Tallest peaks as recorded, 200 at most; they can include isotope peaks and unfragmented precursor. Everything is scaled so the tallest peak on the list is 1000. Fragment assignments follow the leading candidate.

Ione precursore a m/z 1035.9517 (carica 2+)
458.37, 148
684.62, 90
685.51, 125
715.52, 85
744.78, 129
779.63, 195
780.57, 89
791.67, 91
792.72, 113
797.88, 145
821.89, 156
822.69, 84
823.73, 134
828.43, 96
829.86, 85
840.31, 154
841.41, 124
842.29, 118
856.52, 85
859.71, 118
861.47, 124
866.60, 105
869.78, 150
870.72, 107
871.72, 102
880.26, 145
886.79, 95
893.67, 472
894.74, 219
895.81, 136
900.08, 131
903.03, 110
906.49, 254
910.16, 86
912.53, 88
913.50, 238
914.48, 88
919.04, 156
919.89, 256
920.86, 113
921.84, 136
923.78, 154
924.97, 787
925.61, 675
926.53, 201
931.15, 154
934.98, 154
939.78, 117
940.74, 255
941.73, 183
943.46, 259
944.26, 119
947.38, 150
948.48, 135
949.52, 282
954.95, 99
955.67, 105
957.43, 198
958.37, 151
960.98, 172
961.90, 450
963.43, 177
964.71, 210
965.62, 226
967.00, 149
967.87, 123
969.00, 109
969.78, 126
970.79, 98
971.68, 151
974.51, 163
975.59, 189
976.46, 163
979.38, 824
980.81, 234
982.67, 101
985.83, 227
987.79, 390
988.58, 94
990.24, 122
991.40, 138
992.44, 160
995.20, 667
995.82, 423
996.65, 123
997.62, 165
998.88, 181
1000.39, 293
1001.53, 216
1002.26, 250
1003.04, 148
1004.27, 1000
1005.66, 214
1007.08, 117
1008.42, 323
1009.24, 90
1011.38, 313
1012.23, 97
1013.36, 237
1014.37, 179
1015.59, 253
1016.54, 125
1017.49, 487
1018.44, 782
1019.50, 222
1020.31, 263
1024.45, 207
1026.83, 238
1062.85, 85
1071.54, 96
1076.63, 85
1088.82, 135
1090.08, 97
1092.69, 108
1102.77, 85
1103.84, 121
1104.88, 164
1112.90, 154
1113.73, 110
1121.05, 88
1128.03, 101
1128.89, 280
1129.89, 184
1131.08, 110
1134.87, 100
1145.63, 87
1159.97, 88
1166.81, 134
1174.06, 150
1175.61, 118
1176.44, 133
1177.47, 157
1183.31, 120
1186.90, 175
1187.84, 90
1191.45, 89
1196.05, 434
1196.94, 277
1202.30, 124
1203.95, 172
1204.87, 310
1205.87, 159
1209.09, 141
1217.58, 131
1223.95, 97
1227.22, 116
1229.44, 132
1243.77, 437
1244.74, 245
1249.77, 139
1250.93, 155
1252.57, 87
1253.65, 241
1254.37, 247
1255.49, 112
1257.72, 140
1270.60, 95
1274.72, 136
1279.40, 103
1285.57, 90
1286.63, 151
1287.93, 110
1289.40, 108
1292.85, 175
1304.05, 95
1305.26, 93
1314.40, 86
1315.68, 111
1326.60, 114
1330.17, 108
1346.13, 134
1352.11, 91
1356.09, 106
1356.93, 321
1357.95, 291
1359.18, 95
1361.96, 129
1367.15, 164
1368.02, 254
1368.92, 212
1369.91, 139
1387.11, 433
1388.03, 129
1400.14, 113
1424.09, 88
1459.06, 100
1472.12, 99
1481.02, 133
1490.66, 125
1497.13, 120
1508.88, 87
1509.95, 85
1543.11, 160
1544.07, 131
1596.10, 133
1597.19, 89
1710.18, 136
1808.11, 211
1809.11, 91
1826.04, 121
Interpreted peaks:
ion	m/z
y4	458.37
y7	779.63
y8	965.62
y10	1243.77
y11	1356.93
b5	715.52
b6	828.43
b7	943.46
b9	1292.85
b14	1826.04
b7-H2O	925.61
b9-H2O	1274.72
y7 isotope	780.57
b7-H2O isotope	926.53
y10 isotope	1244.74
y11 isotope	1357.95
Top candidate: EM(+15.99)DHWIDYWSFSPDVK
Confidence in the match: 90%
Mods: oxidation on M2 | Chemical formula: C96H127N21O29S | Monoisotopic mass: 2069.8829 Da | Mass error: +2.9 ppm | Explained intensity: 10% | Backbone bonds with an ion: 7 of 15 | Protein: Uncharacterized protein (SELMODRAFT_233415, D8S8T4) | Taxon: Selaginella moellendorffii | Residues the ladder does not order: E1-W5, S10-S12, P13-D14, V15-K16

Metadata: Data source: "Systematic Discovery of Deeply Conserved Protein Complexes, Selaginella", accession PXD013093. The sample originates from Selaginella moellendorffii. Sample details: run type: fraction series; material: green tissue; extract: native protein extract, size exclusion chromatography; fraction: SEC fraction 04. The peptides come from proteins digested with trypsin. Run on Orbitrap Fusion Lumos. Fragment m/z values are accurate only to about 0.5.